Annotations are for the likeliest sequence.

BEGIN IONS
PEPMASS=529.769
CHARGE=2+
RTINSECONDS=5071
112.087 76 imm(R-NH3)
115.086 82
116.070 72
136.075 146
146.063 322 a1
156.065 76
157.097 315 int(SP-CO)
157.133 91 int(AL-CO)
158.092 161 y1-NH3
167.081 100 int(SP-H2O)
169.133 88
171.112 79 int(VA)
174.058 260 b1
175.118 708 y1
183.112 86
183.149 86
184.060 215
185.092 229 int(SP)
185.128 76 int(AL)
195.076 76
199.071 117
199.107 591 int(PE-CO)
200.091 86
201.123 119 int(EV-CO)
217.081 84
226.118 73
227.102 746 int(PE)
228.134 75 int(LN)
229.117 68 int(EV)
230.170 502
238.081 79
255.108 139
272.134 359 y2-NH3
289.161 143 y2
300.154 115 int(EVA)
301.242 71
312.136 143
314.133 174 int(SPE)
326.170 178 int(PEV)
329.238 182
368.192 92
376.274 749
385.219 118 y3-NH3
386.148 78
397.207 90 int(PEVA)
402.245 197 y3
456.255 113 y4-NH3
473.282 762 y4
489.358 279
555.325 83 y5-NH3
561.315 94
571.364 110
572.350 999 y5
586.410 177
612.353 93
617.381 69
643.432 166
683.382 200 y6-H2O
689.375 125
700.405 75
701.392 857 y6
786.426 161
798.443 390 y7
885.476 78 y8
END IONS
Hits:
1. (+42.01)-MSPEVALNR: 0.99
Modifications: acetylation on the N-terminus
Formula: C44H75N13O15S
Calculated mass: 1057.5226 Da
Explained intensity: 66%
Protein's organism: Homo sapiens
Precursor neutral mass: 1057.523 Da
Order not shown by the fragments: none

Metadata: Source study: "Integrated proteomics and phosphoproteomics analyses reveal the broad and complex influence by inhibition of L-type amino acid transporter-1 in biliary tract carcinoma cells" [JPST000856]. The sample derives from Homo sapiens. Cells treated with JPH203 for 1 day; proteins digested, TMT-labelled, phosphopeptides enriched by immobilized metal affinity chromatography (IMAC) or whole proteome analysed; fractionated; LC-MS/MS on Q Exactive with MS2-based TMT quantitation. Sample details: strain: KKU-055; material: biliary tract cancer cells; extract: whole proteome. For digestion, trypsin was used. The spectra were recorded on Q Exactive.